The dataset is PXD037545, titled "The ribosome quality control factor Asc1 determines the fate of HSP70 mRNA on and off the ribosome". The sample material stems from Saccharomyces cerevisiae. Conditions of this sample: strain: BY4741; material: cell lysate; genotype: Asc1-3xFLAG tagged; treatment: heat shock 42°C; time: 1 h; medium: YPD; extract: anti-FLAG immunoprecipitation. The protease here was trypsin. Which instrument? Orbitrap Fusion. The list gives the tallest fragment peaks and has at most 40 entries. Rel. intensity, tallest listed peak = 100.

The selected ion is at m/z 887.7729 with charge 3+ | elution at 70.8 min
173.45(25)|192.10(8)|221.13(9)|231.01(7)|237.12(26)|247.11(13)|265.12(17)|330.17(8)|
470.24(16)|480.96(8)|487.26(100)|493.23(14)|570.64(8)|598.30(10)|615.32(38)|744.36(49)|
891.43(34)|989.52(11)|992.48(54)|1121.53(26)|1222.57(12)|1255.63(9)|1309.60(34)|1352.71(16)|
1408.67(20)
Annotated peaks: 487.26 = y4; 615.32 = y5; 744.36 = y6; 891.43 = y7; 992.48 = y8; 1121.53 = y9; 1222.57 = y10; 1309.60 = y11; 1408.67 = y12; 265.12 = b2; 493.23 = b4; 1352.71 = b12; 470.24 = y4-NH3; 598.30 = y5-NH3; 247.11 = b2-H2O; 237.12 = a2; 330.17 = internal-TLD
Proposed peptide: YTLDVEAFKSVVSTETFEQPSQR, 99%
Mods: none; Molecular formula: C118H181N29O41; Calculated monoisotopic mass: 2660.2970 Da; Precursor mass error: -0.0 ppm; Share of listed intensity explained: 85%; Bond coverage: 11 of 22; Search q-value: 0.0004; Residues whose order the peaks leave open: Y1-T2, L3-D4, V5-V11, P20-R23